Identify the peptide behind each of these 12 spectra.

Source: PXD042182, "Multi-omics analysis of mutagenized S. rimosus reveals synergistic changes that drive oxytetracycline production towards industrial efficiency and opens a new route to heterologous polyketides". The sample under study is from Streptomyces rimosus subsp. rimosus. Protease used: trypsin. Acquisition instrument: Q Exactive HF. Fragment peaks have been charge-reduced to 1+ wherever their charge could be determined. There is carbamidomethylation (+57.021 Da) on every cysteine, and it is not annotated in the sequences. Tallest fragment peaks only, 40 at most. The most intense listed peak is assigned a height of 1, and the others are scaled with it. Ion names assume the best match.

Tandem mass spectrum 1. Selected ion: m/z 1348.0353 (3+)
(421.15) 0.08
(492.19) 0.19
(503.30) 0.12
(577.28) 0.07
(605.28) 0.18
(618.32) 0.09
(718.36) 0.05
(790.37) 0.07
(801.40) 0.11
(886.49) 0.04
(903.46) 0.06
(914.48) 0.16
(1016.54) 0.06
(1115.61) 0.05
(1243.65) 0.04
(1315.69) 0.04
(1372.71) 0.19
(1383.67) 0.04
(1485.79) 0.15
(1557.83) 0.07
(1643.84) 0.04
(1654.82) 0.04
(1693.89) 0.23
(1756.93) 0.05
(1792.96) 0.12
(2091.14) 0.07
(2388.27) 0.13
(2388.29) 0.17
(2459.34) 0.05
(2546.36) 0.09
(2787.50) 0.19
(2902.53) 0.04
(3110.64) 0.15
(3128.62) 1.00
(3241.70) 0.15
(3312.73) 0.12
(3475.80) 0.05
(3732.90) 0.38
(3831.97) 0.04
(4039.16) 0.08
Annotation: 3128.62 [y(32)+] | 3732.90 [y(37)+] | 1693.89 [y(17)+] | 1372.71 [y(14)+] | 2787.50 [y(29)+] | 492.19 [internal-PCYA] | 605.28 [internal-PCYAL] | 2388.29 [y(24)+] | 914.48 [b(8)+] | 1485.79 [y(15)+] | 3241.70 [y(33)+] | 3110.64 [y(32)-H2O+] | 503.30 [y(5)+] | 1792.96 [y(18)+] | 3312.73 [y(34)+] | 801.40 [b(7)+] | 618.32 [y(6)+] | 2546.36 [y(26)+] | 421.15 [internal-PCY] | 2091.14 [y(21)+] | 790.37 [y(8)+] | 1016.54 [y(10)+] | 903.46 [y(9)+] | 3475.80 [y(35)+] | 2459.34 [y(25)+] | 1115.61 [y(11)+] | 2902.53 [y(30)+] | 1654.82 [b(16)+] | 1315.69 [y(13)+] | 3831.97 [y(38)+] | 886.49 [a(8)+] | 1243.65 [b(24)++] | 1383.67 [b(13)+]
Call: LPVPCYALPEDGALSAPTVGQIVHALGAEVLLGDDSGLAR - confident, 99%
Intensity explained: 90% | Neutral mass: 4041.084 Da

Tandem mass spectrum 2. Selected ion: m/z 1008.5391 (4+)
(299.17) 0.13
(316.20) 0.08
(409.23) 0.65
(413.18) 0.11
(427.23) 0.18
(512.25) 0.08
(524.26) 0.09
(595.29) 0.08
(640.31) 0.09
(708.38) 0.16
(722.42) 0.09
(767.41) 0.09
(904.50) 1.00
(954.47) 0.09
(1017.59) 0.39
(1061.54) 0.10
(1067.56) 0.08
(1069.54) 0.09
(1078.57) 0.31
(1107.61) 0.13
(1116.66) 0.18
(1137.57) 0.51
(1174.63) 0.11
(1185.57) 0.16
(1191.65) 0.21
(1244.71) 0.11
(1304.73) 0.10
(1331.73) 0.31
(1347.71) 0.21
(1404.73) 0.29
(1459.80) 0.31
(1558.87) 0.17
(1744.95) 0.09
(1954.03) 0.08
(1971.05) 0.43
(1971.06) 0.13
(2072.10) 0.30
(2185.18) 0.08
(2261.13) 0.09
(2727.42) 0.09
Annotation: 904.50 [y(8)+] | 409.23 [y(3)+] | 1971.05 [y(17)+] | 1017.59 [y(9)+] | 1078.57 [b(12)+] | 1331.73 [y(12)+] | 1459.80 [y(13)+] | 2072.10 [y(18)+] | 1191.65 [b(13)+] | 427.23 [b(4)+] | 1116.66 [y(10)+] | 1558.87 [y(14)+] | 708.38 [y(6)+] | 299.17 [b(3)+] | 1174.63 [b(13)-NH3+] | 1244.71 [y(11)+] | 413.18 [internal-PEW] | 1304.73 [b(14)+] | 1061.54 [b(12)-NH3+] | 722.42 [b(7)+] | 640.31 [internal-PEWVQ] | 524.26 [y(4)+] | 2727.42 [y(24)+] | 1744.95 [y(15)+] | 512.25 [internal-PEWV] | 2185.18 [y(19)+] | 595.29 [y(5)+] | 1954.03 [y(17)-NH3+]
Call: LNAQPVVNAGGGLLIDDAQLTPEWVQSQVLPVLADPHR - confident, 99%
Intensity explained: 75% | Neutral mass: 4030.127 Da

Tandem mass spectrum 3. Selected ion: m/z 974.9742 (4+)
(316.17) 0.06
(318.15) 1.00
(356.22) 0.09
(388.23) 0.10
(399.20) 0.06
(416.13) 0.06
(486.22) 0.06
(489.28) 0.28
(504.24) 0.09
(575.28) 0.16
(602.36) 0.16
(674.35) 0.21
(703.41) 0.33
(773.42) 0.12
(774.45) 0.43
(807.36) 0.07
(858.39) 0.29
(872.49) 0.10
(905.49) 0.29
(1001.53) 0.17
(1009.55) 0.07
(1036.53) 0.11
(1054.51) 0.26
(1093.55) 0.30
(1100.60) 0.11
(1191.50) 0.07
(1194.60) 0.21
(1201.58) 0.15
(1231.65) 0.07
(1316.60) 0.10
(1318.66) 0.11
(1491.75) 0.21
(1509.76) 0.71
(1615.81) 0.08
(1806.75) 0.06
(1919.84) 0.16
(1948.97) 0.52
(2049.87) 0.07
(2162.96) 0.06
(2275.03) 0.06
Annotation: 1509.76 [y(14)+] | 1948.97 [prec++] | 774.45 [y(7)+] | 703.41 [y(6)+] | 1093.55 [y(10)+] | 858.39 [b(7)+] | 905.49 [y(8)+] | 489.28 [y(4)+] | 1054.51 [b(9)+] | 1491.75 [y(14)-H2O+] | 1194.60 [y(11)+] | 1919.84 [b(16)+] | 602.36 [y(5)+] | 1201.58 [b(10)+] | 1036.53 [y(9)+] | 1316.60 [b(11)+] | 388.23 [y(3)+] | 356.22 [internal-LEI] | 486.22 [b(4)+] | 2275.03 [b(19)+] | 316.17 [internal-PAF] | 1806.75 [b(15)+]
Call: DLQEDKEPVFDSCDQLEILLPAFTGMMATLTVNR - confident, 99%
Intensity explained: 65% | Neutral mass: 3895.868 Da

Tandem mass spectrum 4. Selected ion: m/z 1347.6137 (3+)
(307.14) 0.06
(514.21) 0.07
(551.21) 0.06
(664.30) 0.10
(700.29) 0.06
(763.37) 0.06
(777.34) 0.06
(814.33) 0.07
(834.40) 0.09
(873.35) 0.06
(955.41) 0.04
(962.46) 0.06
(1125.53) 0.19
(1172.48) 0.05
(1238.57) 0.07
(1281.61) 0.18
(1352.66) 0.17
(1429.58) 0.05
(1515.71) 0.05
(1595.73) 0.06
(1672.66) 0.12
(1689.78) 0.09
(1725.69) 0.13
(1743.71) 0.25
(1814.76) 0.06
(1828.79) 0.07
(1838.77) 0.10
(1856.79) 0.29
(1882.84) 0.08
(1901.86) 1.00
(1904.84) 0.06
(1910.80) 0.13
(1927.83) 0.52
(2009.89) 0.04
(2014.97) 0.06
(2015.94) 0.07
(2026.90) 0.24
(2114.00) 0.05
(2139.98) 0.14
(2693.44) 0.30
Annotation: 1901.86 [y(17)+] | 1927.83 [b(17)+] | 1856.79 [b(16)+] | 1743.71 [b(15)+] | 2026.90 [b(18)+] | 1125.53 [y(9)+] | 1281.61 [y(11)+] | 1352.66 [y(12)+] | 2139.98 [b(19)+] | 1910.80 [b(17)-NH3+] | 1725.69 [b(15)-H2O+] | 1672.66 [b(14)+] | 664.30 [y(5)+] | 1838.77 [b(16)-H2O+] | 834.40 [y(7)+] | 1689.78 [y(15)+] | 814.33 [b(7)+] | 1828.79 [a(16)+] | 514.21 [b(5)+] | 700.29 [b(6)+] | 763.37 [y(6)+] | 551.21 [y(4)+] | 307.14 [y(2)+] | 962.46 [y(8)+] | 1515.71 [y(13)+] | 2114.00 [y(19)+] | 1172.48 [b(10)+] | 1429.58 [b(12)+] | 955.41 [b(17)-H2O++]
Call: TSGHMWNKDDQEQDALAVIPDSSYAGVYQAVIEDCK - confident, 99%
Intensity explained: 83% | Neutral mass: 4039.819 Da

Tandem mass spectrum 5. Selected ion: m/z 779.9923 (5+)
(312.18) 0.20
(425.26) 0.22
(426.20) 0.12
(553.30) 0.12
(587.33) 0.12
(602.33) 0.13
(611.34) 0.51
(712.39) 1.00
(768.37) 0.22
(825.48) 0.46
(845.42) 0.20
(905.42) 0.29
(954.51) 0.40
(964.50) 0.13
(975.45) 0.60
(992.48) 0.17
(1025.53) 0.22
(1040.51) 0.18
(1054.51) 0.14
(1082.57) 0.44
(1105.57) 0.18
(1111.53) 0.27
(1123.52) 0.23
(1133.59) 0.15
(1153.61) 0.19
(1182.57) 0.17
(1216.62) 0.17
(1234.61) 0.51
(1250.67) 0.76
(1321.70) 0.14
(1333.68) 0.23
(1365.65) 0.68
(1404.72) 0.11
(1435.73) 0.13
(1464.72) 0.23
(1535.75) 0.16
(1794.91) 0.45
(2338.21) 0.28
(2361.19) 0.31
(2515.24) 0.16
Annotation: 712.39 [y(5)+] | 1250.67 [y(11)+] | 1365.65 [b(12)+] | 611.34 [y(4)+] | 825.48 [y(6)+] | 1082.57 [y(9)+] | 954.51 [y(7)+] | 2361.19 [y(21)+] | 905.42 [b(8)+] | 1464.72 [b(13)+] | 1123.52 [b(10)+] | 425.26 [y(3)+] | 845.42 [b(16)++] | 312.18 [y(2)+] | 1153.61 [y(10)+] | 1216.62 [y(22)++] | 1535.75 [b(14)+] | 1321.70 [y(12)+] | 426.20 [internal-PAGAE]
Call: MPEDVPVHAFIEVAGPEEEQKLEAPAGAEITWLHR - confident, 99%
Intensity explained: 59% | Neutral mass: 3894.925 Da

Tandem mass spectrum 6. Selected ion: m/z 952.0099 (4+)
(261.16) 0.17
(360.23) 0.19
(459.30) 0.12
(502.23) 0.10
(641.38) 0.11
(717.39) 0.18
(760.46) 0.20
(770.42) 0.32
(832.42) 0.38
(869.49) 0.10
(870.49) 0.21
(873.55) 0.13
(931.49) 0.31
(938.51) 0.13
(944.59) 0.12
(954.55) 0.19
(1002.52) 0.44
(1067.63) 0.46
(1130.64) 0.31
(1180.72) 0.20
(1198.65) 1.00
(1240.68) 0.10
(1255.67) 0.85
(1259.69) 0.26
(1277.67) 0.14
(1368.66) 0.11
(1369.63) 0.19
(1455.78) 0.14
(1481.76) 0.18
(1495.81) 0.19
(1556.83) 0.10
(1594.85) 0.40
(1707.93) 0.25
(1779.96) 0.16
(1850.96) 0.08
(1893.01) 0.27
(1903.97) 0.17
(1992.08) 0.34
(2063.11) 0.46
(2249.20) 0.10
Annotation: 1198.65 [y(11)+] | 1255.67 [y(12)+] | 2063.11 [b(20)+] | 1002.52 [y(9)+] | 1594.85 [b(15)+] | 832.42 [y(7)+] | 1992.08 [b(19)+] | 931.49 [y(8)+] | 1893.01 [b(18)+] | 1707.93 [b(16)+] | 717.39 [y(6)+] | 1481.76 [b(14)+] | 1277.67 [b(12)+] | 1455.78 [y(14)+] | 2249.20 [b(21)+] | 1556.83 [y(15)+]
Call: LVKPHGQSLEGMFGLLANVAWTSLGPVAVDQLETAR - fairly confident, 90%
Intensity explained: 56% | Neutral mass: 3804.010 Da

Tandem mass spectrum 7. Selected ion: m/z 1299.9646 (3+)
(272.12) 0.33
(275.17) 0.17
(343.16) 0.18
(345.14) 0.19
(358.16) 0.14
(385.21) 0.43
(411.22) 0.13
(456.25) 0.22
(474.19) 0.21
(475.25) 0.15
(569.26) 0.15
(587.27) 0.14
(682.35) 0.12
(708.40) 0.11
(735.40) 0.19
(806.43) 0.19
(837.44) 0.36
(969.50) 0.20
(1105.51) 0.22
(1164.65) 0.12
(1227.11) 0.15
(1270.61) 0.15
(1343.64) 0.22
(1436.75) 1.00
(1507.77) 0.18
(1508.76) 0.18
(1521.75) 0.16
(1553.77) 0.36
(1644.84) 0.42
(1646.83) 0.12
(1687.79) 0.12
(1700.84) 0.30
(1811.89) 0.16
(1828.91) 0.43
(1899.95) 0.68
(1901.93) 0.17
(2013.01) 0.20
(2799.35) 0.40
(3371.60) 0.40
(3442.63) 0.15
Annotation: 1436.75 [y(14)+] | 385.21 [b(4)+] | 1644.84 [y(16)+] | 3371.60 [y(32)+] | 2799.35 [y(26)+] | 272.12 [internal-AEA] | 1343.64 [y(25)++] | 456.25 [b(5)+] | 969.50 [y(9)+] | 806.43 [y(8)+] | 735.40 [y(7)+] | 1508.76 [y(15)+ isotope] | 1507.77 [y(15)+] | 343.16 [internal-AEAA] | 275.17 [y(3)+] | 3442.63 [y(33)+] | 475.25 [y(5)+]
Call: ALAEAAGSDAELLFSFEDSETVHAPAEAVYAFLAEAGK - fairly confident, 90%
Intensity explained: 51% | Neutral mass: 3896.872 Da

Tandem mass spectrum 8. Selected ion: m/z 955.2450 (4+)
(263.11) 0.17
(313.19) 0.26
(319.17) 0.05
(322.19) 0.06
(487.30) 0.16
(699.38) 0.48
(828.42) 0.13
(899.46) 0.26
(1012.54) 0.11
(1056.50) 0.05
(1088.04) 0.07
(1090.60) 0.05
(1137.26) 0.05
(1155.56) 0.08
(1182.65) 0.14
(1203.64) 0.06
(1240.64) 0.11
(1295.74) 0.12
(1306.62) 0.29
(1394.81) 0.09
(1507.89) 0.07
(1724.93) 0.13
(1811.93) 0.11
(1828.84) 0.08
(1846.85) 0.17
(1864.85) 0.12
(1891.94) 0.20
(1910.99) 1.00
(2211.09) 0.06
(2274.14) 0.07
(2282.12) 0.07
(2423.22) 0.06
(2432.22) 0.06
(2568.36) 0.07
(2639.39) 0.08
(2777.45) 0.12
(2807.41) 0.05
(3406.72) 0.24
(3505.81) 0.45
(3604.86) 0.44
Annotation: 699.38 [y(7)+] | 3505.81 [y(34)+] | 3604.86 [y(35)+] | 313.19 [b(3)+] | 899.46 [y(9)+] | 3406.72 [y(33)+] | 487.30 [y(5)+] | 1182.65 [y(12)+] | 828.42 [y(8)+] | 1295.74 [y(13)+] | 1012.54 [y(10)+] | 1240.64 [y(24)-NH3++] | 1394.81 [y(14)+] | 2639.39 [y(26)+] | 1507.89 [y(15)+] | 2568.36 [y(25)+]
Call: NVVVTSQNEAHAASNDQIGTHHLVLGLLAEPDGLAAR - fairly confident, 90%
Intensity explained: 50% | Neutral mass: 3816.951 Da

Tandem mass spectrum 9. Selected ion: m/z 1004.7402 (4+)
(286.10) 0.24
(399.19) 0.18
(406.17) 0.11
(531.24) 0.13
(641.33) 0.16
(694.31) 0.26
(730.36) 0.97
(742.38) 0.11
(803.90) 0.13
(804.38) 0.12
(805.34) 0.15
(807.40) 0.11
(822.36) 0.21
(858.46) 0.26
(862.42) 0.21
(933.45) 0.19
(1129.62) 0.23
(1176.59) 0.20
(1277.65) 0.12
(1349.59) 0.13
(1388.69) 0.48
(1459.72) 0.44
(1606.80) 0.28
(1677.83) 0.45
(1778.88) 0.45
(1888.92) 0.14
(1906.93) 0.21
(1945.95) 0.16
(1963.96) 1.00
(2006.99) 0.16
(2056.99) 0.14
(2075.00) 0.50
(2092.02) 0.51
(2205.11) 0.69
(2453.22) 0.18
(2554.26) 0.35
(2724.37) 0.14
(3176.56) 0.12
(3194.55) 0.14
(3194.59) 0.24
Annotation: 1963.96 [y(19)+] | 730.36 [y(6)+] | 2205.11 [y(21)+] | 2092.02 [y(20)+] | 2075.00 [y(20)-NH3+] | 1388.69 [y(13)+] | 1778.88 [y(17)+] | 1677.83 [y(16)+] | 1459.72 [y(14)+] | 2554.26 [y(24)+] | 1606.80 [y(15)+] | 694.31 [b(6)+] | 858.46 [y(7)+] | 3194.59 [y(32)+] | 286.10 [b(3)-H2O+] | 1129.62 [y(10)+] | 822.36 [b(7)+] | 1906.93 [y(18)+] | 1176.59 [y(22)++] | 2453.22 [y(23)+] | 399.19 [b(4)-H2O+] | 1945.95 [y(19)-H2O+] | 805.34 [b(7)-NH3+] | 2724.37 [y(26)+] | 1888.92 [y(18)-H2O+] | 803.90 [y(15)++] | 1349.59 [b(14)+] | 531.24 [b(5)+] | 1277.65 [y(24)++] | 3176.56 [y(32)-H2O+] | 406.17 [internal-NYQ]
Call: DTSINYQPTGSGAGITTFLQGQTAFAGSDSALKPEEVEK - confident, 99%
Intensity explained: 88% | Neutral mass: 4014.932 Da

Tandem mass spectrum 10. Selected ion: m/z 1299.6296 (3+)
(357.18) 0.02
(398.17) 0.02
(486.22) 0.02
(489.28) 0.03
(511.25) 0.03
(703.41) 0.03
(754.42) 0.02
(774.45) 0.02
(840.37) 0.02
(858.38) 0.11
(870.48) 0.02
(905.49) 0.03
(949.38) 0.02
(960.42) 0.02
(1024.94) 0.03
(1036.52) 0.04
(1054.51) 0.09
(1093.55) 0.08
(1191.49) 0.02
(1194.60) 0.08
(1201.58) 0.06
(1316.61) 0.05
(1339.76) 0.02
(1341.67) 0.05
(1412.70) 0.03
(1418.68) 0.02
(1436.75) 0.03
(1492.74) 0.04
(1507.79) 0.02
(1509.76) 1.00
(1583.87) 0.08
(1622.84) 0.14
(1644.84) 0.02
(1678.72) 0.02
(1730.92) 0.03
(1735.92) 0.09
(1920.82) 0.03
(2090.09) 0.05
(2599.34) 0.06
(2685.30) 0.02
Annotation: 1509.76 [y(14)+] | 1622.84 [y(15)+] | 858.38 [b(7)+] | 1054.51 [b(9)+] | 1735.92 [y(16)+] | 1093.55 [y(10)+] | 1194.60 [y(11)+] | 1201.58 [b(10)+] | 1341.67 [y(12)+] | 1316.61 [b(11)+] | 1036.52 [y(9)+] | 1492.74 [y(14)-NH3+] | 905.49 [y(8)+] | 1412.70 [y(13)+] | 703.41 [y(6)+] | 1024.94 [b(17)++] | 489.28 [y(4)+] | 774.45 [y(7)+] | 357.18 [b(3)+] | 486.22 [b(4)+] | 840.37 [b(7)-H2O+] | 2685.30 [b(23)-H2O+] | 960.42 [b(16)++]
Call: DLQEDKEPVFDSCDQLEILLPAFTGMMATLTVNR - confident, 99%
Intensity explained: 80% | Neutral mass: 3895.867 Da

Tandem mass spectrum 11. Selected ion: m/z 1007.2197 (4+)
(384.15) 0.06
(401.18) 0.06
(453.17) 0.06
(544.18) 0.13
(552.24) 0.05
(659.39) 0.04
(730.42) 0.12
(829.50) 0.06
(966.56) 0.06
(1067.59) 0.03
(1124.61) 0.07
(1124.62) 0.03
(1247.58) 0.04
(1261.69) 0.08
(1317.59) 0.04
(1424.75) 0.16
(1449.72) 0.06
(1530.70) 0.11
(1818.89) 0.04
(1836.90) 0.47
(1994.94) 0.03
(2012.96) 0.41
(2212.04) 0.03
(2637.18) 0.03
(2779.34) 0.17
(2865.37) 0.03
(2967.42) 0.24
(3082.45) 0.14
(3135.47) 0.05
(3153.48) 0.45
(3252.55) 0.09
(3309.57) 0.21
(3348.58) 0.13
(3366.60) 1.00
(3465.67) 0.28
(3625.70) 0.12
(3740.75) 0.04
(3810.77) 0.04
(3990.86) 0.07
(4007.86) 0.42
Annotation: 3366.60 [y(33)+] | 1836.90 [y(18)+] | 3153.48 [y(30)+] | 3465.67 [y(34)+] | 2967.42 [y(28)+] | 3309.57 [y(32)+] | 2779.34 [y(26)+] | 1424.75 [y(14)+] | 3082.45 [y(29)+] | 3348.58 [y(33)-H2O+] | 544.18 [b(5)-NH3+] | 3625.70 [y(35)+] | 730.42 [y(8)+] | 3252.55 [y(31)+] | 1261.69 [y(13)+] | 966.56 [y(10)+] | 829.50 [y(9)+] | 401.18 [b(4)+] | 384.15 [b(4)-NH3+] | 3135.47 [y(30)-H2O+] | 1818.89 [y(18)-H2O+] | 3810.77 [y(37)+] | 659.39 [y(7)+] | 1067.59 [y(11)+] | 2212.04 [y(21)+] | 1124.62 [y(12)+]
Call: QSANCVGGVADTSPGAWRPYDPAEDYHGTHVAGTIAAAR - confident, 99%
Intensity explained: 75% | Neutral mass: 4024.850 Da

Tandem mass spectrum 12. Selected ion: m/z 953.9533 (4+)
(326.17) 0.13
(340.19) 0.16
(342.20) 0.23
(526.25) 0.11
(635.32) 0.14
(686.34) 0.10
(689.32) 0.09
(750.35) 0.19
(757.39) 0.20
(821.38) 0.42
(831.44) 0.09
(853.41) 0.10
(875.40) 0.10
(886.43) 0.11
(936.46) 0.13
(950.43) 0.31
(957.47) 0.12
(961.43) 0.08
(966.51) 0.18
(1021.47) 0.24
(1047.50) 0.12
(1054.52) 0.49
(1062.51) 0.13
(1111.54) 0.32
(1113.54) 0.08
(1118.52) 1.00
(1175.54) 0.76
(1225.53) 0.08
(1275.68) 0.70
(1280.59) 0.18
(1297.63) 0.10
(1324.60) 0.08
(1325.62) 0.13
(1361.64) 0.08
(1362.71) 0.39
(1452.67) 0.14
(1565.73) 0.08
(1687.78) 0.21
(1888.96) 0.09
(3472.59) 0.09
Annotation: 1118.52 [y(10)+] | 1175.54 [y(11)+] | 1054.52 [b(18)-H2O++] | 821.38 [y(7)+] | 1111.54 [y(11)-CH4SO+] | 950.43 [y(8)+] | 1021.47 [y(9)+] | 342.20 [b(3)+] | 1687.78 [y(16)+] | 757.39 [y(7)-CH4SO+] | 750.35 [y(6)+] | 340.19 [internal-PIE] | 635.32 [y(5)+] | 326.17 [internal-LDP] | 957.47 [y(9)-CH4SO+] | 886.43 [y(8)-CH4SO+] | 1297.63 [y(12)-CH4SO+] | 686.34 [y(6)-CH4SO+]
Call: ILDPIEAYWDQHGKPAQYPAGTWGPAEADEM(ox)LAR - fairly confident, 90%
Intensity explained: 62% | Neutral mass: 3811.784 Da